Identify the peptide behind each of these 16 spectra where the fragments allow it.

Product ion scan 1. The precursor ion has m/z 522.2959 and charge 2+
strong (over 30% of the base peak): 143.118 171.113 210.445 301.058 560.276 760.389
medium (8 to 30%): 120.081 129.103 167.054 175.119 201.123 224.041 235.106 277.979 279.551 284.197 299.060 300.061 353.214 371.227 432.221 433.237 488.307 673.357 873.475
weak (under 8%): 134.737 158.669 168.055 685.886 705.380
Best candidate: GILSLGAGE[+14.0157]GR
ID confidence: very likely, 85%
Calculated mass: 1042.5771 Da
Intensity explained: 56%
Marked peaks:
y1	175.119
y4	432.221
y6	560.276
y7	673.357
y8	760.389
y9	873.475
b2	171.113
b3	284.197
b4	371.227
b4-H2O	353.214
a2	143.118
internal-LS	201.123

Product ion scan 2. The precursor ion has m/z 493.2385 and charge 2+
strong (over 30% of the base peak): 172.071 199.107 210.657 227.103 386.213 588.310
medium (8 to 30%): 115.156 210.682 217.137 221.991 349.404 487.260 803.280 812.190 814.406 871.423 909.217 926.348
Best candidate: GNPETTPGGR
ID confidence: very likely, 90%
Calculated mass: 984.4625 Da
Intensity explained: 39%
Marked peaks:
y4	386.213
y5	487.260
y6	588.310
y8	814.406
b2	172.071

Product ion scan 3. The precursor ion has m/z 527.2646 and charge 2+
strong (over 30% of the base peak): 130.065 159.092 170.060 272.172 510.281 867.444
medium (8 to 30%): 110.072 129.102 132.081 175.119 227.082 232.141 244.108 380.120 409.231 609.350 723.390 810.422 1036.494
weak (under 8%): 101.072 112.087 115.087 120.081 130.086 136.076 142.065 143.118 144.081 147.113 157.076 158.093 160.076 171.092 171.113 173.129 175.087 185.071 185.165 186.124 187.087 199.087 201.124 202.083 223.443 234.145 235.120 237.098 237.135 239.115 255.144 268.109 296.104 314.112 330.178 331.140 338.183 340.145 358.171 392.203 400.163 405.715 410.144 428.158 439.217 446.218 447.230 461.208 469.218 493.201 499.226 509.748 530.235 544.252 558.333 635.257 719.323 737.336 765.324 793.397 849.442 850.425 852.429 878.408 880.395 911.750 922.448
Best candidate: WGSNVTHPR
ID confidence: near certain, 99%
Calculated mass: 1052.5152 Da
Intensity explained: 61%
Marked peaks:
y1	175.119
y2	272.172
y3	409.231
y4	510.281
y5	609.350
y6	723.390
y7	810.422
y7 2+	405.715
y8	867.444
b2	244.108
b3	331.140
b5	544.252
y1-NH3	158.093
y2-NH3	255.144
y3-NH3	392.203
y7-NH3	793.397
y8-H2O	849.442
y8-NH3	850.425
b4-NH3	428.158
internal-VT-CO	173.129
internal-VT	201.124
internal-SN	202.083
internal-HP	235.120
internal-TH	239.115
internal-VTH	338.183
internal-GSNV	358.171
H immonium	110.072
R-NH3 immonium	112.087
W immonium	159.092

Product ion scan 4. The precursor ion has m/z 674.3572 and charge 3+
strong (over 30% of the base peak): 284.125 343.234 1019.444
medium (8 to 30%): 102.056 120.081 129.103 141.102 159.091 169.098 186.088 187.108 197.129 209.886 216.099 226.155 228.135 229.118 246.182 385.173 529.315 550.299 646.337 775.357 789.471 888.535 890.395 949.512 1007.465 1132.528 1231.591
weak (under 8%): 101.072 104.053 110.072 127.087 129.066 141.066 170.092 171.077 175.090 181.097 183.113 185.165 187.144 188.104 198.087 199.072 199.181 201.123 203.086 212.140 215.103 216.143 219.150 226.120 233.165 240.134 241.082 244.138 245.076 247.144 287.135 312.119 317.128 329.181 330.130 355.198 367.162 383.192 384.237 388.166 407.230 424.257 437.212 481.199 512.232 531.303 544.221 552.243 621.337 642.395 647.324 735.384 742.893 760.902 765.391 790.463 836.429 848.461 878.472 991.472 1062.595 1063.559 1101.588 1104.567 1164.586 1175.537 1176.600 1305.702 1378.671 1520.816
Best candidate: RINFDEDELVFIWPKV picked at isotope +1
ID confidence: near certain, 99%
Calculated mass: 2019.0466 Da
Intensity explained: 31%
Marked peaks:
y2	246.182
y3	343.234
y4	529.315
y5	642.395
y6	789.471
y7	888.535
b3	384.237
b4	531.303
b5	646.337
b7	890.395
b8	1019.444
b9	1132.528
b10	1231.591
b11	1378.671
b2-NH3 2+	127.087
E immonium	102.056
F immonium	120.081
W immonium	159.091

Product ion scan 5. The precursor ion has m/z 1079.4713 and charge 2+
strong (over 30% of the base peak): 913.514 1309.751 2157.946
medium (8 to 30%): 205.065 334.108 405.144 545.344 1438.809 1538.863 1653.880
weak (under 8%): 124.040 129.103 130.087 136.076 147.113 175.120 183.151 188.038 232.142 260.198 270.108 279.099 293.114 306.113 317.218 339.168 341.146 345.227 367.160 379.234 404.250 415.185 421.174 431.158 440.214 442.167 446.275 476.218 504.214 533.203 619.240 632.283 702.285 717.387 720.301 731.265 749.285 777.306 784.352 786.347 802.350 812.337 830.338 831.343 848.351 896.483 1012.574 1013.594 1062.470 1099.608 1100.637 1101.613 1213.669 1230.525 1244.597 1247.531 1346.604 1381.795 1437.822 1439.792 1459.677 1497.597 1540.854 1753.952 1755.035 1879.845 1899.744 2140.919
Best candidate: YDYEQLVFC[+71.0371]QDEQSGLK + a sodium ion in place of a proton (+21.982 Da) (site open)
ID confidence: toss-up, 40%
Marked peaks:
y1	147.113
y2	260.198
y3	317.218
y4	404.250
y10	1247.531
y11	1346.604
y12	1459.677
y15	1879.845
b2	279.099
b3	442.167
b6	812.337
b11	1497.597
y1-H2O	129.103
y1-NH3	130.087
y10-NH3	1230.525
a6	784.352
precursor	2157.946
Y immonium	136.076

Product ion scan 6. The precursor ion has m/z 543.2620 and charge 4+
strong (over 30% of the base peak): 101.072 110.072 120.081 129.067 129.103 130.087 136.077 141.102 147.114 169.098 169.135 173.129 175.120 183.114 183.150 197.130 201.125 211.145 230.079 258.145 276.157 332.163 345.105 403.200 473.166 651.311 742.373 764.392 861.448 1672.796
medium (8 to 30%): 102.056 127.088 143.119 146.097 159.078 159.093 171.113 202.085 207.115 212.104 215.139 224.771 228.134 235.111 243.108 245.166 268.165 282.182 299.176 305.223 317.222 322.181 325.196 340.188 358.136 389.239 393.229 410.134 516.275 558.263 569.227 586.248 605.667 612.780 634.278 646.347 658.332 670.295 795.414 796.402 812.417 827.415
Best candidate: GANDDITPAYALNALEQIEK + an aluminium ion in place of three protons (+23.958 Da) (site open)
ID confidence: very likely, 90%
Marked peaks:
y1	147.114
y2	276.157
y3	389.239
y5	670.295
y11 2+	658.332
y13 2+	742.373
b2	129.067
b3	243.108
b4	358.136
b5	473.166
b6	586.248
y1-H2O	129.103
y1-NH3	130.087
y2-H2O	258.145
b6-NH3	569.227
a2	101.072
internal-PAY	332.163
internal-NDD	345.105
internal-PAYA	403.200
E immonium	102.056
Y immonium	136.077

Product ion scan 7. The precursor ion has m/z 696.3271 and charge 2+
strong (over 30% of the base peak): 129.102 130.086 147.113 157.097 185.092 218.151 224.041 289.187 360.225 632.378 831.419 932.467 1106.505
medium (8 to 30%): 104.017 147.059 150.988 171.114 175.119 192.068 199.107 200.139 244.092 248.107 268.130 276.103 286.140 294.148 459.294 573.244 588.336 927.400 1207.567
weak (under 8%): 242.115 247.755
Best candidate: unknown

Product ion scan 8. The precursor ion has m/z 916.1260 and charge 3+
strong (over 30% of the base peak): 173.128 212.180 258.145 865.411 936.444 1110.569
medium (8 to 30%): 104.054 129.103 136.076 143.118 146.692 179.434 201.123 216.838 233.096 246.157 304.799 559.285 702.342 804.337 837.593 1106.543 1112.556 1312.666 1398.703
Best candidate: SIGLGAMNLHGYLAQNGIAYE[+14.0157]SPEAR
ID confidence: toss-up, 40%
Marked peaks:
y2	246.157
y5	559.285
y6	702.342
y7	865.411
y8	936.444
y10	1106.543
b2	201.123
b3	258.145
a2	173.128
M immonium	104.054
Y immonium	136.076

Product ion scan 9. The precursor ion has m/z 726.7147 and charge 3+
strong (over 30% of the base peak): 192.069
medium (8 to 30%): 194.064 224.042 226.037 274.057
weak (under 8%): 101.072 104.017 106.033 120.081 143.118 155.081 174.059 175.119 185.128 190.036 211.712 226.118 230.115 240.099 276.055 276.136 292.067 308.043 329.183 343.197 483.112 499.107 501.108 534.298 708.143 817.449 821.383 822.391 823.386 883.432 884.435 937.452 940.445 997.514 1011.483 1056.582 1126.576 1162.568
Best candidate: ALFQTLTQLPGAPGN[+0.9840]EHQVR
ID confidence: long shot, 30%
Also possible: ALFQTLTQLPGAPGNEHQ[+0.9840]VR (long shot, 15%)
Marked peaks, assuming the first:
y1	175.119
y8	937.452
y11	1162.568
y18 2+	997.514
b2	185.128
y7-H2O	822.391
Q immonium	101.072
F immonium	120.081

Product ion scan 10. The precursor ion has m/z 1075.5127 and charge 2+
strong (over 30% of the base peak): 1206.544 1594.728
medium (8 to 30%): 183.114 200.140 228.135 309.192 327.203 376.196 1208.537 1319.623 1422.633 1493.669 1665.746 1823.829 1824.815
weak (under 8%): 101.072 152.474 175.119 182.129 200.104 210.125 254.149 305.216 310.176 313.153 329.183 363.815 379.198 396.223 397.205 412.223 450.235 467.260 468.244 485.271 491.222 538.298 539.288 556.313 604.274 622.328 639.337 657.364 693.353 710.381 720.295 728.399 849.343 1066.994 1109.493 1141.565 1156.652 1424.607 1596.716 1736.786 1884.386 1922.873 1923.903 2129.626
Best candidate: QVVSAATACIPFLENDDSNR
ID confidence: very likely, 90%
Marked peaks:
y1	175.119
y3	376.196
y4	491.222
y6	720.295
y7	849.343
y9	1109.493
y10	1206.544
y11	1319.623
y12	1422.633
y13	1493.669
y14	1594.728
y15	1665.746
y16	1736.786
y17	1823.829
y18	1922.873
b2	228.135
b3	327.203
b5	485.271
b6	556.313
b7	657.364
b8	728.399
b2-H2O	210.125
b3-H2O	309.192
b3-NH3	310.176
b4-H2O	396.223
b4-NH3	397.205
b5-H2O	467.260
b5-NH3	468.244
b6-H2O	538.298
b6-NH3	539.288
b7-H2O	639.337
b8-H2O	710.381
a1	101.072
a2	200.140
precursor-NH3 2+	1066.994
internal-VSAA	329.183

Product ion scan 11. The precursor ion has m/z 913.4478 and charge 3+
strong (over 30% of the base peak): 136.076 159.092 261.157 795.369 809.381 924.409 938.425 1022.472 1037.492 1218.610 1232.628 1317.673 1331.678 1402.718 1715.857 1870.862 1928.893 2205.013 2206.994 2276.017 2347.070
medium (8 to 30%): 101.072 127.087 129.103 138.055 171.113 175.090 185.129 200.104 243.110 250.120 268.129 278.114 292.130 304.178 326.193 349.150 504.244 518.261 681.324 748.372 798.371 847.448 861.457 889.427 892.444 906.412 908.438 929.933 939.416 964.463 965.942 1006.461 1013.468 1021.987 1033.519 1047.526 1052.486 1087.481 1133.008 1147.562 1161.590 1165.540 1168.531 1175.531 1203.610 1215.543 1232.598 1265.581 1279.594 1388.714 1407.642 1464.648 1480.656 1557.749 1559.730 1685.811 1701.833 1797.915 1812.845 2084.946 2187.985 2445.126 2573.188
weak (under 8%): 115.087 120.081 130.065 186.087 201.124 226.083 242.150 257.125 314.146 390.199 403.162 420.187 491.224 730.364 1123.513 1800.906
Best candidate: RFPEGFLWGGAVAANQVE[+14.0157]GAYNEGGK
ID confidence: long shot, 30%
Also possible: RFPEGFLWGGAVAANQVEGAYNE[+14.0157]GGK (long shot, 25%)
Marked peaks, assuming the first:
y3	261.157
y4	390.199
y5	504.244
y8	795.369
y9	938.425
y10	1037.492
y11	1165.540
y12	1279.594
b2	304.178
b7	847.448
b8	1033.519
b10	1147.562
b11	1218.610
b12	1317.673
b13	1388.714
b16	1701.833
b17	1800.906
y1-H2O	129.103
b4-NH3 2+	257.125
b17-NH3 2+	892.444
internal-GGA	186.087
internal-AVA	242.150
internal-GAY	292.130
internal-ANQ	314.146
internal-AYN	349.150
Q immonium	101.072
F immonium	120.081
Y immonium	136.076
W immonium	159.092

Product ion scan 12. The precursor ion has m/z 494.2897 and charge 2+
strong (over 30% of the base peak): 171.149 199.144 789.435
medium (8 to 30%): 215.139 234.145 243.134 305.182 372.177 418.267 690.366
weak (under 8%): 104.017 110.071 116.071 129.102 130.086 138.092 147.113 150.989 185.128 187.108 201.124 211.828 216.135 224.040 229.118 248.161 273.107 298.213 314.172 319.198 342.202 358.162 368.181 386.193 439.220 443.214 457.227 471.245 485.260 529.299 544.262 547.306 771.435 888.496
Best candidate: VVVE[+14.0157]EIASK
ID confidence: very likely, 90%
Calculated mass: 986.5648 Da
Intensity explained: 92%
Marked peaks:
y1	147.113
y2	234.145
y3	305.182
y4	418.267
y5	547.306
y6	690.366
y7	789.435
y8	888.496
b2	199.144
b3	298.213
y1-H2O	129.102
y1-NH3	130.086
y2-H2O	216.135
y4-NH3 2+	201.124
y5-H2O	529.299
a2	171.149
internal-IA	185.128
internal-VE[+14.0157]-CO	215.139
internal-VE[+14.0157]	243.134
internal-E[+14.0157]E	273.107
internal-EIA	314.172
internal-VVE[+14.0157]	342.202
internal-E[+14.0157]EI-H2O	368.181
internal-VE[+14.0157]E	372.177
internal-E[+14.0157]EI	386.193
internal-E[+14.0157]EIA	457.227
internal-VVE[+14.0157]E	471.245
internal-VE[+14.0157]EI	485.260

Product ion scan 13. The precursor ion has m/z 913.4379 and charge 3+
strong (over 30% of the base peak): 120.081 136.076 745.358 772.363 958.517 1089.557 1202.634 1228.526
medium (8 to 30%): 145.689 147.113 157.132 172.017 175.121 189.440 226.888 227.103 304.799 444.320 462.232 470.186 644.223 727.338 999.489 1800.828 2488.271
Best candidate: LATDC[+71.0371]GIPEENC[+71.0371]FIMDNGEVLALK picked at isotope +1
ID confidence: very likely, 90%
Marked peaks:
y1	147.113
y4	444.320
y9	958.517
y10	1089.557
y11	1202.634
b7	745.358
b7-H2O	727.338
a2	157.132
internal-PE	227.103
internal-PEEN	470.186
F immonium	120.081

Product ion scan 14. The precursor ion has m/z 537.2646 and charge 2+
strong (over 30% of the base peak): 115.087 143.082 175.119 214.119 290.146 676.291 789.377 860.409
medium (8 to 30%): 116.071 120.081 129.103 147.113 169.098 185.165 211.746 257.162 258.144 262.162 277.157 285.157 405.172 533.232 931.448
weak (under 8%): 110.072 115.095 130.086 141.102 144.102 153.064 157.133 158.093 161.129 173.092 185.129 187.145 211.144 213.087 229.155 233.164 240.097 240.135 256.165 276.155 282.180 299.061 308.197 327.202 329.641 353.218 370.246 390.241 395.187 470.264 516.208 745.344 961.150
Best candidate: AAAALE[+14.0157]QDDR
ID confidence: very likely, 90%
Calculated mass: 1072.5149 Da
Intensity explained: 72%
Marked peaks:
y1	175.119
y2	290.146
y3	405.172
y4	533.232
y5	676.291
y6	789.377
y6 2+	395.187
y7	860.409
y8	931.448
b2	143.082
b3	214.119
b4	285.157
y1-NH3	158.093
y4-NH3	516.208
y5-H2O 2+	329.641
a2	115.087
a4	257.162
internal-AL-CO	157.133
internal-AL	185.129
internal-AAL	256.165
internal-AAAL	327.202

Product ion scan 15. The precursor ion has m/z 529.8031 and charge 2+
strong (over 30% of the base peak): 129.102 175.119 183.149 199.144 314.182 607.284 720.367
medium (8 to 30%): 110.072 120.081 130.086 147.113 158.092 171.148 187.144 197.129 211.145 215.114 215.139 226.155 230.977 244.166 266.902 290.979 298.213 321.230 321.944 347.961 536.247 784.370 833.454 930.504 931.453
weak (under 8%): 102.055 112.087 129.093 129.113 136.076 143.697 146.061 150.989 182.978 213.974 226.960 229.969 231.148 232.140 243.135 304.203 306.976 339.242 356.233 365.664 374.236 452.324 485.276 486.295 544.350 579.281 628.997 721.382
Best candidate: KPIIAGNW[+31.9898]K
ID confidence: very likely, 85%
Calculated mass: 1057.5920 Da
Intensity explained: 36%
Marked peaks:
y1	147.113
y4	536.247
y5	607.284
y6	720.367
y7	833.454
y8	930.504
b2	226.155
b3	339.242
b4	452.324
y1-H2O	129.102
y1-NH3	130.086
b3-H2O	321.230
internal-IIA	298.213

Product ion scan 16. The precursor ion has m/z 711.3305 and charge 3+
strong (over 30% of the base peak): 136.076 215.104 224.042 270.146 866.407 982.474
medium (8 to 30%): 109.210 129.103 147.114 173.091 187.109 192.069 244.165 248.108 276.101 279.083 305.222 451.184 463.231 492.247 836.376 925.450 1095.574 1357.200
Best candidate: VDGEPC[+71.0371]TTYIGPD[-18.0106]GAGHYVK
ID confidence: long shot, 35%
Marked peaks:
y1	147.114
y9	925.450
y9 2+	463.231
y10	982.474
y11	1095.574
y16 2+	866.407
b2	215.104
y1-H2O	129.103
a2	187.109
internal-C[+71.0371]T-CO	248.108
internal-C[+71.0371]T	276.101
Y immonium	136.076

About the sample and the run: The sample material stems from Bacillus subtilis subsp. subtilis str. 168. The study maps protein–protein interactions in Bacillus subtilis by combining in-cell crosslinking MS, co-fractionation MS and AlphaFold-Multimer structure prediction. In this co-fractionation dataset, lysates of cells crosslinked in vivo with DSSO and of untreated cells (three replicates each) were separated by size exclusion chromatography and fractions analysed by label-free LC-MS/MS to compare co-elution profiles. Cleavage enzyme: trypsin. These spectra were measured on Q Exactive.